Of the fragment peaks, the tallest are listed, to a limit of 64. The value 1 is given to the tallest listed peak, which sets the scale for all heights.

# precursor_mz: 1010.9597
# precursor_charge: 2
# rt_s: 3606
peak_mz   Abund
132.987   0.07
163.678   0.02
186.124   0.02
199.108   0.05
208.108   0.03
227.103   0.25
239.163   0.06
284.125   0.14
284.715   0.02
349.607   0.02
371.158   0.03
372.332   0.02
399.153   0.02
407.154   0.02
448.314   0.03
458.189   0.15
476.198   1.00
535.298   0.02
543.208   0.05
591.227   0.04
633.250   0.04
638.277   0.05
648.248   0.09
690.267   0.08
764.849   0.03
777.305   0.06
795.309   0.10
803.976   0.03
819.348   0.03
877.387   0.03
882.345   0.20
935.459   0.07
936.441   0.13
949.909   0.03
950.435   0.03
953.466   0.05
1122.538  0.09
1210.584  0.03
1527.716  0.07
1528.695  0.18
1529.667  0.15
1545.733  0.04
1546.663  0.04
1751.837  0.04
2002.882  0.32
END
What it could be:
* QPGKEDQAVSVSFGDPEGSS [90%]
Modifications: none
Formula: C84H129N23O35
Theoretical neutral mass: 2019.9021 Da
Matched intensity: 72%
Bond coverage: 6 of 19
Measured neutral mass: 2019.905 Da
What each peak is: {"186.124": "internal-GK", "199.108": "internal-PE-CO", "208.108": "b2-H2O", "227.103": "internal-PE", "284.125": "internal-PEG", "371.158": "internal-PEGS", "399.153": "internal-GDPE", "407.154": "internal-SFGD", "458.189": "y5-H2O", "476.198": "y5", "591.227": "y6", "638.277": "b6-NH3", "648.248": "y7", "764.849": "b15-NH3^2", "777.305": "y8-H2O", "795.309": "y8", "882.345": "y9", "935.459": "b9-H2O", "936.441": "b9-NH3", "949.909": "b19-NH3^2", "953.466": "b9", "1122.538": "b11-NH3", "1527.716": "b15-H2O", "1528.695": "b15-NH3", "1545.733": "b15"}

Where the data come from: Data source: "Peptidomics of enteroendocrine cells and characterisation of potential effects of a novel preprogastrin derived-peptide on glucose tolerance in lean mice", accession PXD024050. Organism: Mus musculus. Undigested sample; no protease applied. The spectra were recorded on Q Exactive.